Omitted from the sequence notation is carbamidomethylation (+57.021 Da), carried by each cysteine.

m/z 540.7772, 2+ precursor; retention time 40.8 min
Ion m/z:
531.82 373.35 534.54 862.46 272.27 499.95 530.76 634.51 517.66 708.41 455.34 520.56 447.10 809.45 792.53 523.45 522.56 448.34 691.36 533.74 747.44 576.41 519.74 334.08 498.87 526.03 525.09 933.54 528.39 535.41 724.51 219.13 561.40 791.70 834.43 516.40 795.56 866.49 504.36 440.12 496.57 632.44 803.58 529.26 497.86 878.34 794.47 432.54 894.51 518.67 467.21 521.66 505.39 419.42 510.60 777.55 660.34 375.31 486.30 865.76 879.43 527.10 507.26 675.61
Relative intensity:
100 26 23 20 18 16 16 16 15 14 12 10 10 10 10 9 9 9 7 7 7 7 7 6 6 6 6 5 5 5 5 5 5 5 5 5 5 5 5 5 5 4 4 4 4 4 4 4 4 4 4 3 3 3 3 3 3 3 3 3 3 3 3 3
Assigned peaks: 272.27: y2, 373.35: y3, 520.56: y4, 634.51: y5, 747.44: y6, 862.46: y7, 219.13: b2, 334.08: b3, 447.10: b4, 561.40: b5, 708.41: b6, 809.45: b7, 691.36: b6-NH3, 792.53: b7-NH3, 531.82: prec-H2O 2+, 521.66: y4 isotope
Candidate sequences:
1) AFDLNFTPR (99%)
Mods: none
Precursor mass error: -0.1 ppm
Bond coverage: 6 of 8
Cleavage: one end was not made by the enzyme

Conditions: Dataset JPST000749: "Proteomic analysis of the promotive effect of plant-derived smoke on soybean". Recorded for this sample: organism: Glycine max (soybean). Protein digestion was performed with trypsin. Acquisition instrument: LTQ Orbitrap. MS2 resolution: low (0.5 m/z tolerance).